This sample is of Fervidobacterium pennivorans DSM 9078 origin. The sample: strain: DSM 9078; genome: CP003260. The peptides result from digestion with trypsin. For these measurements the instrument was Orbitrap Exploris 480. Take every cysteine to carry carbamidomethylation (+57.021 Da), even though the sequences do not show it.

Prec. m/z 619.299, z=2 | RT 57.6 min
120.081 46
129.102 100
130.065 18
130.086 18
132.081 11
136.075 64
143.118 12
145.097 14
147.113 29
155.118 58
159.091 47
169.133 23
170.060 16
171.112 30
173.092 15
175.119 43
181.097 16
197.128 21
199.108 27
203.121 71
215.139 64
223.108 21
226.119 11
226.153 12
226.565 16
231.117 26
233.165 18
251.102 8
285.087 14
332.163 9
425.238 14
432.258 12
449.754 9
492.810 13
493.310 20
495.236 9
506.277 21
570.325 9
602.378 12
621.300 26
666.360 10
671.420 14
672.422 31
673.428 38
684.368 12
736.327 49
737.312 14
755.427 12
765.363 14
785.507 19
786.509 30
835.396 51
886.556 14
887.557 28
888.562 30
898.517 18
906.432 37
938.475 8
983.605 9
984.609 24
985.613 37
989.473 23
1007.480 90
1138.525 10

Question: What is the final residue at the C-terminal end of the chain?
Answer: Arginine, written R.

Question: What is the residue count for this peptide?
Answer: The peptide has 11 residues.

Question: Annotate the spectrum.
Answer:
175.119	y1
506.277	y4
621.300	y5
736.327	y6
835.396	y7
906.432	y8
1007.480	y9
1138.525	y10
231.117	b2
332.163	b3
989.473	y9-H2O
495.236	y9-H2O++
203.121	a2

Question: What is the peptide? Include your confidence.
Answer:
* VMTAVDDMISR 0.99

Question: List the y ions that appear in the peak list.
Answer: y1, y4, y5, y6, y7, y8, y9 and y10.

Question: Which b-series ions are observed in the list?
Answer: b2 and b3.

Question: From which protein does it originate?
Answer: Flagellar hook-associated protein 1 (Ferpe_1985, H9UEU0), residues 827 to 837.